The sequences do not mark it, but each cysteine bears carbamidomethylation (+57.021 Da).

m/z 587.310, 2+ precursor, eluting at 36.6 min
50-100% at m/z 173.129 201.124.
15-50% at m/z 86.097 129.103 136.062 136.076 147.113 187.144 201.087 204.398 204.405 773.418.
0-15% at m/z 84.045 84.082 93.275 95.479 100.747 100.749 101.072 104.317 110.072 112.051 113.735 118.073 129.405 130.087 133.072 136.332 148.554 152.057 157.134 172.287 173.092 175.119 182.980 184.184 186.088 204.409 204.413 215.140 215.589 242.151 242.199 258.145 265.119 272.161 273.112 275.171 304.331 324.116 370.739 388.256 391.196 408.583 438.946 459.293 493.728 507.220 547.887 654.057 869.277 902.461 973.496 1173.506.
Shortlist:
  SLAEGQEALQK - 0.99
Modified residues: none
Formula: C49H84N14O19
Share of listed intensity explained: 58%
Measured neutral mass: 1172.605 Da
Stretches of unproven order: S1-L2, G5-E7
Explained peaks:
mz,ion
84.045,immonium E-H2O
84.082,immonium K-NH3
86.097,immonium L/I
101.072,immonium Q
129.103,y1-H2O
130.087,y1-NH3
147.113,y1
173.092,int AE-CO
173.129,a2
186.088,int GQ
201.087,int AE
201.124,b2
242.151,int LQ
258.145,y2-NH3
272.161,b3
275.171,y2
388.256,y3
459.293,y4
773.418,y7
902.461,y8
973.496,y9

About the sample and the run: Digestion: trypsin. Which instrument? Q Exactive.